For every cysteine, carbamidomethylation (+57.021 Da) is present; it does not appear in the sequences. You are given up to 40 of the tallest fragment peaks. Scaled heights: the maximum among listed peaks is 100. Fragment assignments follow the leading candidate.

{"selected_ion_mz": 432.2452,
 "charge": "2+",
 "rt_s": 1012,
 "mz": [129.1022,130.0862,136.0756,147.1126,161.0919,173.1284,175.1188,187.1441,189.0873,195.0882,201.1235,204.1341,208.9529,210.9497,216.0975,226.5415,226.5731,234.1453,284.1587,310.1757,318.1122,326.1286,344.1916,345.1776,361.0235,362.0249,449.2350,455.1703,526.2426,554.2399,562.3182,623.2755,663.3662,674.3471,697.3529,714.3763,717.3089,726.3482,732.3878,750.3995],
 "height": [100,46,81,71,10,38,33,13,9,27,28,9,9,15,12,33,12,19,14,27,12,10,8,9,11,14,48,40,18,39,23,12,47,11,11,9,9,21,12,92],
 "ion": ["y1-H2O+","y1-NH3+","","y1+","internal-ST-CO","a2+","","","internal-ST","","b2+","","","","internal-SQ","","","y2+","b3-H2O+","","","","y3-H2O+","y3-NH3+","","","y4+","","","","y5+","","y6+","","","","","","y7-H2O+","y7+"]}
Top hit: ISTLSQSK, confident
Calculated monoisotopic mass: 862.4760 Da; Share of listed intensity explained: 55%; Backbone bonds with an ion: 6 of 7; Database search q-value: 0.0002; Neutral mass: 862.476 Da; Order not fixed by the main ion series: S5-Q6
Probable second peptide in the scan: HGMEVYK, 2+, precursor 432.21. Ions: b2+ 195.0882, y2+ 310.1757, b3+ 326.1286, b4+ 455.1703, b5+ 554.2399, y6+ 726.3482

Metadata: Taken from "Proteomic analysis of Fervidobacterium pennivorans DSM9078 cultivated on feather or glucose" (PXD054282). The material is from Fervidobacterium pennivorans DSM 9078. Sample conditions: strain: DSM 9078; genome: CP003260. The protease used was trypsin. Tandem mass spectra were obtained on Orbitrap Exploris 480.